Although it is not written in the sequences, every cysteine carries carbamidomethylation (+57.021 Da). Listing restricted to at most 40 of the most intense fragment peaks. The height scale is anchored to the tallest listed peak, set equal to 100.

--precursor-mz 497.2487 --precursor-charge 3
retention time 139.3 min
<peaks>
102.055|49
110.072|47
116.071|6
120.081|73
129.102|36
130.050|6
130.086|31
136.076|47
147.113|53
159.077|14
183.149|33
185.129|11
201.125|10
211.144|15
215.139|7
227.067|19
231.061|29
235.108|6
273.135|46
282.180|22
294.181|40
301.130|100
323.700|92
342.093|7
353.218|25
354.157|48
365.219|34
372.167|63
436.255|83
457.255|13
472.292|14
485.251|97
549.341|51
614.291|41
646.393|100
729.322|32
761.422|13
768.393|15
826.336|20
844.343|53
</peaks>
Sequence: HYALEDDPLAAFK (secure, 99%)
Modifications: none
Chemical formula: C69H100N16O21
Explained intensity: 93%
From protein: Mitochondrial import inner membrane translocase subunit TIM50 (TIMM50, Q3ZCQ8)
Position in protein: 300-312
Taxon: Homo sapiens
Precursor neutral mass: 1488.724 Da
Assigned peaks:
<peaks>
102.055|49 [immonium E]
110.072|47 [immonium H]
116.071|6 [unassigned]
120.081|73 [immonium F]
129.102|36 [y_1-H2O]
130.050|6 [unassigned]
130.086|31 [y_1-NH3]
136.076|47 [immonium Y]
147.113|53 [y_1]
159.077|14 [unassigned]
183.149|33 [internal PL-CO]
185.129|11 [internal AL]
201.125|10 [unassigned]
211.144|15 [internal PL]
215.139|7 [unassigned]
227.067|19 [unassigned]
231.061|29 [internal DD]
235.108|6 [internal YA]
273.135|46 [a_2]
282.180|22 [internal PLA]
294.181|40 [y_2]
301.130|100 [b_2]
323.700|92 [y_6^2]
342.093|7 [unassigned]
353.218|25 [internal PLAA]
354.157|48 [b_3-H2O]
365.219|34 [y_3]
372.167|63 [b_3]
436.255|83 [y_4]
457.255|13 [a_4]
472.292|14 [unassigned]
485.251|97 [b_4]
549.341|51 [y_5]
614.291|41 [b_5]
646.393|100 [y_6]
729.322|32 [b_6]
761.422|13 [y_7]
768.393|15 [unassigned]
826.336|20 [b_7-H2O]
844.343|53 [b_7]
</peaks>

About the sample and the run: The sample is from Homo sapiens. Sample details: method: Q Exactive, LC-MS/MS. Spectra were acquired by HCD fragmentation.